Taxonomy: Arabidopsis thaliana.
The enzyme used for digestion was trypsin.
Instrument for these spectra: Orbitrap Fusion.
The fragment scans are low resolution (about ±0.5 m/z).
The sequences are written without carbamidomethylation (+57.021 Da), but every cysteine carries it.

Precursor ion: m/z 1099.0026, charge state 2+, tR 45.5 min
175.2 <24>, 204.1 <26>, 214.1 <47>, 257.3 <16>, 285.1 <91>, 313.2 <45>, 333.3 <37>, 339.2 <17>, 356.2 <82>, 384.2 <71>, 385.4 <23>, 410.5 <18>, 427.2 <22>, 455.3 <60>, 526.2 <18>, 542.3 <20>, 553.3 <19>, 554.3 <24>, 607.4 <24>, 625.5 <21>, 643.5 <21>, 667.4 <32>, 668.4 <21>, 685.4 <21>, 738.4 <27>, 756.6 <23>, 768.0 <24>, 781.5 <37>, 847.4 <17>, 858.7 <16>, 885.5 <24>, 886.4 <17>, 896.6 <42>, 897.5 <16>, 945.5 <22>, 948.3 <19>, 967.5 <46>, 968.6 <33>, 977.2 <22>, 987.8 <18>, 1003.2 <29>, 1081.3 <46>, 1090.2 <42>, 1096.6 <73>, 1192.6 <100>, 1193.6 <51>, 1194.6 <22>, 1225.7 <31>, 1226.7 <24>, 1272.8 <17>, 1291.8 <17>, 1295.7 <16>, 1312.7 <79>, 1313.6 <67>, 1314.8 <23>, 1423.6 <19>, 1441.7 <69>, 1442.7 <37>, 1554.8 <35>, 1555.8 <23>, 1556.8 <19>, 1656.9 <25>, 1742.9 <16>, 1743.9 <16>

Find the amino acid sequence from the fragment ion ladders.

From precursor m/z 1099.0026 and charge 2+, the neutral mass comes to 2195.991 Da.

y series, reading in from the C-terminus, initial value water plus a proton (19.018):
y1 175.2: +156.2 = R
y3 333.3: +158.1 = a gap that may be A + S, or G + T (this step gives no order)
y5 553.3: +220.0 = a gap that may be G + Y (this step gives no order)
y 667.4: +114.1 = tentatively N, or G + G
y 781.5: +114.1 = N
y 896.6: +115.1 = D
y 967.5: +70.9 = A
y 1096.6: +129.1 = E
y 1225.7: +129.1 = E
y 1312.7: +87.0 = S
y 1441.7: +129.0 = E
y 1554.8: +113.1 = L/I
y 1742.9: +188.1 = a gap that may be G + M, or S + T (this step gives no order)
Difference between MH+ and the last y ion: 454.1 = a gap (residues unknown)

b ions, from the N-terminus, starting at a proton (1.007):
b 214.1: +213.1 = a gap that may be G + R, or N + V (this step gives no order)
b 285.1: +71.0 = A
b 384.2: +99.1 = V
b 455.3: +71.1 = A
b 542.3: +87.0 = S
b 643.5: +101.2 = T
b 756.6: +113.1 = L/I
b 885.5: +128.9 = E

Combined: [213.1]AVASTLESEEADN[114.1][220.0][158.1]R. These steps give only the mass of each gap. L stands for leucine or isoleucine, which have the same mass.

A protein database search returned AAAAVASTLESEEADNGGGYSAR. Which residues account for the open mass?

213.1 = AAA (calculated 213.111)
114.1 = GG (calculated 114.043)
220.0 = GY (calculated 220.085)
158.1 = SA (calculated 158.069)
Peptide mass: 2195.993 Da (calculated).

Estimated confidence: high
Matched peaks:
| m/z | ion |
|---|---|
| 175.2 | y1 |
| 214.1 | b3 |
| 257.3 | a4 |
| 285.1 | b4 |
| 333.3 | y3 |
| 384.2 | b5 |
| 385.4 | b5 isotope |
| 455.3 | b6 |
| 542.3 | b7 |
| 553.3 | y5 |
| 625.5 | b8-H2O |
| 643.5 | b8 |
| 667.4 | y7 |
| 738.4 | b9-H2O |
| 756.6 | b9 |
| 781.5 | y8 |
| 885.5 | b10 |
| 886.4 | b10 isotope |
| 896.6 | y9 |
| 897.5 | y9 isotope |
| 967.5 | y10 |
| 968.6 | y10 isotope |
| 1090.2 | prec-H2O²⁺ |
| 1096.6 | y11 |
| 1225.7 | y12 |
| 1226.7 | y12 isotope |
| 1312.7 | y13 |
| 1313.6 | y13 isotope |
| 1423.6 | y14-H2O |
| 1441.7 | y14 |
| 1442.7 | y14 isotope |
| 1554.8 | y15 |
| 1555.8 | y15 isotope |
| 1742.9 | y17 |
| 1743.9 | y17 isotope |